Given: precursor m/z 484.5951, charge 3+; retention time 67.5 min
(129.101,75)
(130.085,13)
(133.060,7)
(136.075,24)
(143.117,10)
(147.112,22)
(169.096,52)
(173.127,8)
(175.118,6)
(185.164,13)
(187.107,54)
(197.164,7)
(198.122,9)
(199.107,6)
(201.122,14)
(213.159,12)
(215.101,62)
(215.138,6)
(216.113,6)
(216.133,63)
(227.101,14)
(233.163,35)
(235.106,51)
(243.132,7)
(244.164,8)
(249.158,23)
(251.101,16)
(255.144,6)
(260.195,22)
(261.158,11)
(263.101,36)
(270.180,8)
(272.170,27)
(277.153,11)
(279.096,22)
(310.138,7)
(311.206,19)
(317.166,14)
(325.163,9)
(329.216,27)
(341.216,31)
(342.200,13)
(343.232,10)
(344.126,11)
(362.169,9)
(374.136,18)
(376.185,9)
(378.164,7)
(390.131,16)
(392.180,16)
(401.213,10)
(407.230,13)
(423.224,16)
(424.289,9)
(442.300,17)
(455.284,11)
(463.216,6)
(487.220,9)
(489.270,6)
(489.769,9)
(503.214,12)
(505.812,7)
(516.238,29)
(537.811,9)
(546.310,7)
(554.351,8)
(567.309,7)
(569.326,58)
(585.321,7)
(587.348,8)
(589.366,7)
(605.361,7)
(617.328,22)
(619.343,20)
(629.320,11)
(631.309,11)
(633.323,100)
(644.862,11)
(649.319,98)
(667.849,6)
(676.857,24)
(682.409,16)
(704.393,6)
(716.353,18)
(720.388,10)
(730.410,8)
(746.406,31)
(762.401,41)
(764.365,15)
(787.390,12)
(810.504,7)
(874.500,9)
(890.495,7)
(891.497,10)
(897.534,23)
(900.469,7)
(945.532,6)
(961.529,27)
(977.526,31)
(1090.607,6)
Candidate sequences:
- VDFLSKLPEM(+31.99)LK	90%
Modifications: dioxidation on M10; Precursor error: -7.3 ppm; Share of listed intensity explained: 35%; Cleavages seen: 10 of 11; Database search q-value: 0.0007; Taxon: Schistosoma japonicum; Measured neutral mass: 1450.763 Da
Fragment ions: 129.101 y1-18, 130.085 y1-17, 147.112 y1, 187.107 a2, 215.101 b2, 260.195 y2, 311.206 LSK-18 internal, 325.163 y5^2, 329.216 LSK internal, 362.169 b3, 376.185 DFL internal, 390.131 PEM(+31.99) internal, 423.224 y3, 442.300 LSKL internal, 463.216 DFLS internal, 489.270 y8^2, 503.214 LPEM(+31.99) internal, 619.343 y10^2, 631.309 y5-18, 649.319 y5, 667.849 y11-18^2, 676.857 y11^2, 762.401 y6, 890.495 y7, 977.526 y8, 1090.607 y9

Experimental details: The sample was sourced from Mus musculus. Proteins were digested with trypsin. Spectra were acquired by HCD fragmentation; the instrument was Orbitrap Fusion Lumos.